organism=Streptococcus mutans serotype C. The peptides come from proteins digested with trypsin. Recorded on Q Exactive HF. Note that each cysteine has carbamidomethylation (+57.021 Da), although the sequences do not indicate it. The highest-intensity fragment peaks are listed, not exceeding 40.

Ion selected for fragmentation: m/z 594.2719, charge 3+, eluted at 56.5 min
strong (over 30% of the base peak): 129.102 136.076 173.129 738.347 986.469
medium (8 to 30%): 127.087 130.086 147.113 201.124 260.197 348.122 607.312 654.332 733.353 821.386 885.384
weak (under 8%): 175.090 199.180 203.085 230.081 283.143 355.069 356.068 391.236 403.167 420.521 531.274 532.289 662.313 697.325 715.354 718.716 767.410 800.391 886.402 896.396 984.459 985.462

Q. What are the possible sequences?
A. {"AMKETTAYM[Oxidation]MTDMLK": 0.95, "AMKETTAYMM[Oxidation]TDMLK": 0.05}

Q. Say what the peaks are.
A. 136.076 [imm(Y)], 129.102 [y(1)-H2O], 738.347 [y(6)], 348.122 [int. MTD], 821.386 [y(7)-CH4SO], 147.113 [y(1)], 733.353 [b(7)], 260.197 [y(2)], 885.384 [y(7)], 607.312 [y(5)], 130.086 [y(1)-NH3], 715.354 [b(7)-H2O], 391.236 [y(3)], 175.090 [a(2)], 662.313 [b(6)], 203.085 [b(2)]

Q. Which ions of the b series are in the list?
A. b2, b6 and b7.

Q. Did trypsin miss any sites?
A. After K3; 1 in total.